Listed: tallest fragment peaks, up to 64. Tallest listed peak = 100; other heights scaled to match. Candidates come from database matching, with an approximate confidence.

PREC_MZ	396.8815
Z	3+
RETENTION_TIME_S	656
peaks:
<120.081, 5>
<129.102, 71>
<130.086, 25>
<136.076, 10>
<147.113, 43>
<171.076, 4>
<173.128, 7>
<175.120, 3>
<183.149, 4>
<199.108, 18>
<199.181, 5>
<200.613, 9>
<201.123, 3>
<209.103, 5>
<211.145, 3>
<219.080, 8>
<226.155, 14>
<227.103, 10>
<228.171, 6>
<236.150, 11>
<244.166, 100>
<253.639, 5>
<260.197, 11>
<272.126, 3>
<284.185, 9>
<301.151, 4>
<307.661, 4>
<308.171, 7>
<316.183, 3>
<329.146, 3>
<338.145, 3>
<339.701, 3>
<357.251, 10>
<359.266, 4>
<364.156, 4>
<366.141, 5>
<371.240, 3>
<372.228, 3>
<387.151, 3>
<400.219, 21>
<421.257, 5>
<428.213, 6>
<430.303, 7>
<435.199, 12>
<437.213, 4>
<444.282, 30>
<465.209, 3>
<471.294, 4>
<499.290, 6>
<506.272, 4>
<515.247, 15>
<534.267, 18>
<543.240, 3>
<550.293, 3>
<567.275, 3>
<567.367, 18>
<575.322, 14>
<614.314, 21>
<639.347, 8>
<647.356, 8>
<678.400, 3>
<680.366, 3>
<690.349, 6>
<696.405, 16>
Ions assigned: y1 +K (147.113) | y2 +P (244.166) | y3 +L (357.251) | y4 +S (444.282) | y5 +M (575.322) | y6 +D (690.349) | b2 +VK (228.171) | b4 +GD (400.219) | b4^2+ (200.613) | b5 +V (499.290) | b6 +D (614.314) | b6^2+ (307.661) | y1-H2O (129.102) | y1-NH3 (130.086) | y2-H2O (226.155) | b2-NH3 (211.145) | a5 (471.294) | int. SL-CO (173.128) | int. SL (201.123) | int. MS (219.080) | int. GDV (272.126) | int. KGD (301.151) | int. GDVD (387.151)
Putative peptide: VKGDVDMSLPK
Confidence: 99%
Other contenders: -
Modified residues: none
Calculated mass: 1187.6220 Da
Precursor mass error: +0.6 ppm
Explained intensity: 60%
Backbone bonds with an ion: 8 of 10

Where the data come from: Single run from the rat cardiomyoblast cell line H9c2, labelled GA. The sample: strain: H9c2. Digest: trypsin. These are HCD spectra.